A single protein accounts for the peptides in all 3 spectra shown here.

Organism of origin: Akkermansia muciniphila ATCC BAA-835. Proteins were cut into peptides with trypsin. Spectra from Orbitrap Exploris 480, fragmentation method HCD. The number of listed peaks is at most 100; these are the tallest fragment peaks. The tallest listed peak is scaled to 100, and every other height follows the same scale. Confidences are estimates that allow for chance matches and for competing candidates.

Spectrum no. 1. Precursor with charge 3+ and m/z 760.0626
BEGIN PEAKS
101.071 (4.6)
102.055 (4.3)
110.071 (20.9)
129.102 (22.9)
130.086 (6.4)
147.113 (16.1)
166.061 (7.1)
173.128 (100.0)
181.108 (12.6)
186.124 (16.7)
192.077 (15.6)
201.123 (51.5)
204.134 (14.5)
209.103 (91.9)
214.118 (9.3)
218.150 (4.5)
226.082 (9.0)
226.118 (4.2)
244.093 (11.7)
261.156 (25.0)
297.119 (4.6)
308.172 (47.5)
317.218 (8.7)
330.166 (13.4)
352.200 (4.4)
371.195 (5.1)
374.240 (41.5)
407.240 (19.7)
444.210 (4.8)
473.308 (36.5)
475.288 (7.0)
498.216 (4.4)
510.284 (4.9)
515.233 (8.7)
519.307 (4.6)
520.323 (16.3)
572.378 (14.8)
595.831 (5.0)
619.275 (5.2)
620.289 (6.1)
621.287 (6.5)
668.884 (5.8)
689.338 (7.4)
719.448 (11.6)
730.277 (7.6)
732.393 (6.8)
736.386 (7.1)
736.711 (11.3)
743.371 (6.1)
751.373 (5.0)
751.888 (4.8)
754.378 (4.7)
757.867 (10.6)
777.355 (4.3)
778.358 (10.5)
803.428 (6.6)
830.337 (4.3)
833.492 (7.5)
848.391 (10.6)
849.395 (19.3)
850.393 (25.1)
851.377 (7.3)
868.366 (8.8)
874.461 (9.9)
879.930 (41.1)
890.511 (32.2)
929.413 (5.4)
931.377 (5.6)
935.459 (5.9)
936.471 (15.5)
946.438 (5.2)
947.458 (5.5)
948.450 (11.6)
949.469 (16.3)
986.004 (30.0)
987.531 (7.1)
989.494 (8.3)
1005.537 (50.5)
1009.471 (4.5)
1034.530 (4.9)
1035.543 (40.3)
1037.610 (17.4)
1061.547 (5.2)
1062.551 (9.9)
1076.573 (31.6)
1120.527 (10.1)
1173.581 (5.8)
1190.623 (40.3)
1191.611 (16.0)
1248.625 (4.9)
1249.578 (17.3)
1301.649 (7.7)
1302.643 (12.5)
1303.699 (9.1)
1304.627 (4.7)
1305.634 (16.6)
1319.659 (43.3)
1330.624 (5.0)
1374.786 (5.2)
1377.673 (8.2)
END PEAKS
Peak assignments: 147.11: y1 +K, 204.13: y2 +G, 317.22: y3 +L, 475.29: y5 +SA, 732.39: y7 +QE, 803.43: y8 +A, 874.46: y9 +A, 989.49: y10 +D, 1120.53: y11 +M, 1249.58: y12 +E, 1377.67: y13 +K, 689.34: y13++, 757.87: y14++ +H, 879.93: y16++ +PF, 936.47: y17++ +L, 986.00: y18++ +V, 1035.54: y19++ +V, 736.39: y20+++ +H, 209.10: b2 +AH, 308.17: b3 +V, 407.24: b4 +V, 520.32: b5 +L, 129.10: y1-H2O, 130.09: y1-NH3, 186.12: y2-H2O, 181.11: a2, 754.38: precursor-NH3+++, 510.28: internal-PFHK, 101.07: imm. Q, 102.06: imm. E, 110.07: imm. H
Suggested sequence: AHVVLPFHKEMDAAQESALGK - 0.99

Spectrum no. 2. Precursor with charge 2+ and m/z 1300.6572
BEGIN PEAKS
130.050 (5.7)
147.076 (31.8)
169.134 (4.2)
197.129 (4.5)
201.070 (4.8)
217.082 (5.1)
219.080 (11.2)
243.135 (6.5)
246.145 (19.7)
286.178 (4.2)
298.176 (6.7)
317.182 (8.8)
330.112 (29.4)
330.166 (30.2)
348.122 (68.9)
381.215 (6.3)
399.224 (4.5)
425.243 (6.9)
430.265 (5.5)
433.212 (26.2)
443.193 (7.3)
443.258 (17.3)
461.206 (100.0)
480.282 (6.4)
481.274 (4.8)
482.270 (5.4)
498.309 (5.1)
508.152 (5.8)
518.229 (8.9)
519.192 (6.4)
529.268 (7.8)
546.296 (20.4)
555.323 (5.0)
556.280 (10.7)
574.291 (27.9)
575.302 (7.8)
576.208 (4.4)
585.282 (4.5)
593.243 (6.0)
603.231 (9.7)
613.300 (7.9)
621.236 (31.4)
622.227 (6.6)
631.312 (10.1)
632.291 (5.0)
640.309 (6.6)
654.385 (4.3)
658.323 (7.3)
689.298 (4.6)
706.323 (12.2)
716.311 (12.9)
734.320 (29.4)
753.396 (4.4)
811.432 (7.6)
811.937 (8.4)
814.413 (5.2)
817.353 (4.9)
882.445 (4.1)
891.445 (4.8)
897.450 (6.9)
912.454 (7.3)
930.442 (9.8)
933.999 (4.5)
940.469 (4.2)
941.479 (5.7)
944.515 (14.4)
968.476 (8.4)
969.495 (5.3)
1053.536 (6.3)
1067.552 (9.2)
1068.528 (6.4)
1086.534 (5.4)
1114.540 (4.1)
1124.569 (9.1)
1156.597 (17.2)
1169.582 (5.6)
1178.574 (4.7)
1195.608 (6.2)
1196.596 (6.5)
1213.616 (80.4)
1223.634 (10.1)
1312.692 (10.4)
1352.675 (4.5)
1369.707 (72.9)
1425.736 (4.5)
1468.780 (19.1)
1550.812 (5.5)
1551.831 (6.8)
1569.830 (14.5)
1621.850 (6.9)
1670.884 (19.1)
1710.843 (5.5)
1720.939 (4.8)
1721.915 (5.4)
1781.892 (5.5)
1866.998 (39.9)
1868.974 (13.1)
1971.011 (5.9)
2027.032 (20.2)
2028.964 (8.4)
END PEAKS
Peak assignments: 147.08: y1 +Q, 246.15: y2 +V, 317.18: y3 +A, 430.27: y4 +I, 944.52: y8, 1156.60: y10 +PD, 1213.62: y11 +G, 1312.69: y12 +V, 1369.71: y13 +G, 1468.78: y14 +V, 1569.83: y15 +T, 1670.88: y16 +T, 1867.00: y18 +PV, 934.00: y18++, 2027.03: y20 +GC, 219.08: b2 +MS, 348.12: b3 +E, 461.21: b4 +L, 574.29: b5 +I, 631.31: b6 +G, 734.32: b7 +C, 930.44: b9 +PV, 130.05: y1-NH3, 1195.61: y11-H2O, 1196.60: y11-NH3, 1352.68: y13-NH3, 201.07: b2-H2O, 330.11: b3-H2O, 443.19: b4-H2O, 556.28: b5-H2O, 613.30: b6-H2O, 716.31: b7-H2O, 1169.58: b23-NH3++, 433.21: a4, 546.30: a5, 706.32: a7, 169.13: internal-PV-CO, 197.13: internal-PV, 217.08: internal-SE, 243.14: internal-EL, 286.18: internal-TIA, 298.18: internal-PVT, 330.17: internal-SEL, 399.22: internal-PVTT
Suggested sequence: MSELIGCPVTTVGVGPDREQTIAVQ - 0.99

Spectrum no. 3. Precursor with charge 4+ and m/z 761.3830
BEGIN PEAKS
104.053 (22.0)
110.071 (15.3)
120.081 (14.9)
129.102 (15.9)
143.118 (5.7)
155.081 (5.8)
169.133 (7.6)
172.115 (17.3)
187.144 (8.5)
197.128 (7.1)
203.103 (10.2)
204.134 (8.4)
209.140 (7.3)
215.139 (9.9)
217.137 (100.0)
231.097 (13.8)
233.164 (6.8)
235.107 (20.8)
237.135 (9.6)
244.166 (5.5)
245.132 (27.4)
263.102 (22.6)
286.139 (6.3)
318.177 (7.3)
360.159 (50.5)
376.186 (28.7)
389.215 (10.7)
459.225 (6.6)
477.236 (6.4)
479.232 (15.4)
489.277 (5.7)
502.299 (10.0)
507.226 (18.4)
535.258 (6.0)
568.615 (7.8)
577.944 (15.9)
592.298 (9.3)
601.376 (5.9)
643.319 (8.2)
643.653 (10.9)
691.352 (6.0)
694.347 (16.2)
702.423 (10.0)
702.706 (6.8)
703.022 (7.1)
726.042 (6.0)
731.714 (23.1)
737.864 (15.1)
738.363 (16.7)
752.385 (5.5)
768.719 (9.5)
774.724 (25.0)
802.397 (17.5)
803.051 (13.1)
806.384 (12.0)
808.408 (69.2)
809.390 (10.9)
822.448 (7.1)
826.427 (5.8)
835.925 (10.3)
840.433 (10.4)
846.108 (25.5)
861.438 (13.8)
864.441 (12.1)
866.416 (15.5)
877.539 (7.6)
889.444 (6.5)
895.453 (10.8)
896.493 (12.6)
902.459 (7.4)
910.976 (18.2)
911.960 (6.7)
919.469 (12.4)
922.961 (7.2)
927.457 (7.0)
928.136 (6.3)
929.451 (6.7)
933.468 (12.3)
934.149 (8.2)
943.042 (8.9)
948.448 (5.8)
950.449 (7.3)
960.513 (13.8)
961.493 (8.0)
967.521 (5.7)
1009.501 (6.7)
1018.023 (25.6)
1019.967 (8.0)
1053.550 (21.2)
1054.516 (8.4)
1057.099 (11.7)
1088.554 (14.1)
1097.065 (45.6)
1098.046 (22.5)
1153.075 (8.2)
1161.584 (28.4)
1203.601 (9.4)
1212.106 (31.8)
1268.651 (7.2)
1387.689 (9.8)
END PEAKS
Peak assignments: 204.13: y2 +GK, 318.18: y3 +N, 389.22: y4 +A, 502.30: y5 +I, 601.38: y6 +V, 702.42: y7 +T, 896.49: y9 +GH, 967.52: y10 +A, 861.44: y18++, 910.98: y19++ +V, 960.51: y20++ +V, 1018.02: y21++ +D, 1053.55: y22++ +A, 702.71: y22+++, 1097.07: y23++ +S, 731.71: y23+++, 1161.58: y24++ +E, 774.72: y24+++, 1212.11: y25++ +T, 808.41: y25+++, 1268.65: y26++ +L, 846.11: y26+++, 933.47: y28+++ +DF, 245.13: b2 +MI, 360.16: b3 +D, 507.23: b4 +F, 129.10: y1-H2O, 822.45: y8-NH3, 902.46: y19-NH3++, 1009.50: y21-NH3++, 1088.55: y23-NH3++, 1153.08: y24-NH3++, 1203.60: y25-NH3++, 217.14: a2, 479.23: a4, 187.14: internal-LT-CO, 197.13: internal-LT-H2O, 203.10: internal-TE-CO, 215.14: internal-LT, 231.10: internal-TE, 235.11: internal-DF-CO, 263.10: internal-DF, 286.14: internal-ADV, 376.19: internal-IDF, 477.24: internal-DFLT, 104.05: imm. M, 110.07: imm. H, 120.08: imm. F
Suggested sequence: MIDFLTESADVVARGQGGNNAGHTVIANGK - 0.99
Further peaks fit a co-eluting peptide: HVIVHEDDHVHLGDQLTEGPVSPEEILDVCGKER (5+, m/z 761.17): 237.14: b2, 489.28: y4, 691.35: y6, 806.38: y7, 919.47: y8, 1387.69: y12

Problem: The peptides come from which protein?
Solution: Adenylosuccinate synthetase (purA, B2UPQ6).

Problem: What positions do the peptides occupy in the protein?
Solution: MIDFLTESADVVARGQGGNNAGHTVIANGK (18-47), AHVVLPFHKEMDAAQESALGK (103-123), MSELIGCPVTTVGVGPDREQTIAVQ (399-423).

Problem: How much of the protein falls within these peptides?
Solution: 76 of 423 residues; coverage 18%.